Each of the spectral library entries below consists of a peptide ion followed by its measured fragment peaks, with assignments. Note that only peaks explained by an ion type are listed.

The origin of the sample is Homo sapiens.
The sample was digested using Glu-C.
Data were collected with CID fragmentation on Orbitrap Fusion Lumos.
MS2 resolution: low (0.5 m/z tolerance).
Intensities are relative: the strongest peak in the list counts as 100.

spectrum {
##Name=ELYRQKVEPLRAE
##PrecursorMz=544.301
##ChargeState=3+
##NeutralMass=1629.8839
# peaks
(293.33 14) (y5++)
(450.54 23) (b7-H2O++)
(459.47 19) (b7++)
(501.59 11) (y12+++)
(514.92 20) (b8-H2O++)
(538.33 43) (prec-H2O+++)
(585.37 100) (y5)
(586.40 25) (y5 13C)
(695.20 10) (y11++)
(714.48 40) (y6)
(715.52 17) (y6 13C)
(742.45 9) (b12++ or y12-H2O++)
(751.66 22) (y12++)
(813.60 18) (y7)
(818.42 16) (b6)
(917.63 9) (b7)
}
Confidence in the match: 0.99